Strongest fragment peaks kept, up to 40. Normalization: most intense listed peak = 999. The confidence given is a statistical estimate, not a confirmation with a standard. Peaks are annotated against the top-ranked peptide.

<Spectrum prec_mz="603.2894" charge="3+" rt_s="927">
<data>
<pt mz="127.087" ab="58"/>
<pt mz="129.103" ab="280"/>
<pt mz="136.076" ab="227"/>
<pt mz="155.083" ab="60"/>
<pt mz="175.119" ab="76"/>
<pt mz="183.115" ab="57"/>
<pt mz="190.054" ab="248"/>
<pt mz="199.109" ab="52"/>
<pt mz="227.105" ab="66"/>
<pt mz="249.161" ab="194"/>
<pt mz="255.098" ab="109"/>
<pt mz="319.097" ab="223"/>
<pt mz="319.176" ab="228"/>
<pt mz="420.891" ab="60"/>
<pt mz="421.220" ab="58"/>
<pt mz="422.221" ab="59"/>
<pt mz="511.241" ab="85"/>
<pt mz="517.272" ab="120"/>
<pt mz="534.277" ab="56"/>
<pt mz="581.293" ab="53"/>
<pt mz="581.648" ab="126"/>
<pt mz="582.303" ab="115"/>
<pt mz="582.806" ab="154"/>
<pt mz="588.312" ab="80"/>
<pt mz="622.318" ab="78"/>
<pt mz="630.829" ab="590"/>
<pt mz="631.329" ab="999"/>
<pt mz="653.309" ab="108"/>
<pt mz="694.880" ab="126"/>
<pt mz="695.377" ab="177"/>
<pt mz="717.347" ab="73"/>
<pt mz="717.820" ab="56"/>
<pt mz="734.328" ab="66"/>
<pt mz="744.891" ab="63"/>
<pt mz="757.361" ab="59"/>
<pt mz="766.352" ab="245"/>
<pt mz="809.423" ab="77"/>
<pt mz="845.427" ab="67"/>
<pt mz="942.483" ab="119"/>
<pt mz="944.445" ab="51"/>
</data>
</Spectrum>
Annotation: 136.076 [imm Y] | 175.119 [y1] | 249.161 [a2] | 319.176 [y3] | 517.272 [y5] | 588.312 [y6] | 653.309 [y12^2] | 717.347 [y7] | 717.820 [y13^2] | 766.352 [y14^2] | 942.483 [y9-H2O]
Candidate: LYPESEEDKEAPTGSR
Confidence: very high, 99%
PTMs: none; Calculated mass: 1806.8272 Da; Error: +10.6 ppm; Intensity explained: 26%; Cleavages seen: 8 of 15; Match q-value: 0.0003; From protein: Parathyroid hormone/parathyroid hormone-related peptide receptor (PTH1R, Q03431); Residues whose order the peaks leave open: L1-Y2, S5-K9, P12-T13, G14-S15

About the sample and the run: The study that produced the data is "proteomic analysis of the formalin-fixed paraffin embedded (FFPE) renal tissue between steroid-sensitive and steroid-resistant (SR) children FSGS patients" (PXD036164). This one is from Homo sapiens. Sample details: material: kidney biopsy, formalin-fixed paraffin-embedded; clinical group: focal segmental glomerulosclerosis (children). Proteolysis: trypsin. Fragmentation: HCD; instrument: Q Exactive HF.